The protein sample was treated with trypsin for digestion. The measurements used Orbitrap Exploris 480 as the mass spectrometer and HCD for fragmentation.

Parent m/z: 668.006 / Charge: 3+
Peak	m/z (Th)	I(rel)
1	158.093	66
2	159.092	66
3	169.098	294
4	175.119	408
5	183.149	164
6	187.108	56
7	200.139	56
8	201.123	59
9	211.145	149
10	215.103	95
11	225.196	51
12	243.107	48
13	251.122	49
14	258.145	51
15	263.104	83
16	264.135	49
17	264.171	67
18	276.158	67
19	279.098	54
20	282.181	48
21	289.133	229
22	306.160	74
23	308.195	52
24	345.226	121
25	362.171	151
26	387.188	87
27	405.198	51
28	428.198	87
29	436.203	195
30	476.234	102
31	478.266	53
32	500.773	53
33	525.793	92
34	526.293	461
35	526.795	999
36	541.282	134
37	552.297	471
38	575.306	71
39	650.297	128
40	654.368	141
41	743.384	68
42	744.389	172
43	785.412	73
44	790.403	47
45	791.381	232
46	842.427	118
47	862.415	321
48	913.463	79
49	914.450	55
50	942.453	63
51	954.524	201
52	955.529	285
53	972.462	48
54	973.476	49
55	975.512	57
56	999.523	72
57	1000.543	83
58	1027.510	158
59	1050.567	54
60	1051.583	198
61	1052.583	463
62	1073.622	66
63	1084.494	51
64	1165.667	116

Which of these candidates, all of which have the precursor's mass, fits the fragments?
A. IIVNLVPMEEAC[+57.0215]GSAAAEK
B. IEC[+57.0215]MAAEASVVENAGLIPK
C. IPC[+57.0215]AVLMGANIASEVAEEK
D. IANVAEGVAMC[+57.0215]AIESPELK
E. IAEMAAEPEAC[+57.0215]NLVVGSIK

C, that is, IPC[+57.0215]AVLMGANIASEVAEEK.

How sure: confident
Identified fragments: 276.158 y2+; 405.198 y3+; 476.234 y4+; 575.306 y5+; 791.381 y7+; 862.415 y8+; 975.512 y9+; 211.145 b2+; 541.282 b5+; 654.368 b6+; 785.412 b7+; 842.427 b8+; 913.463 b9+; 1027.510 b10+; 258.145 y2-H2O+; 387.188 y3-H2O+; 183.149 a2+; 428.198 int PC[+57.0215]AV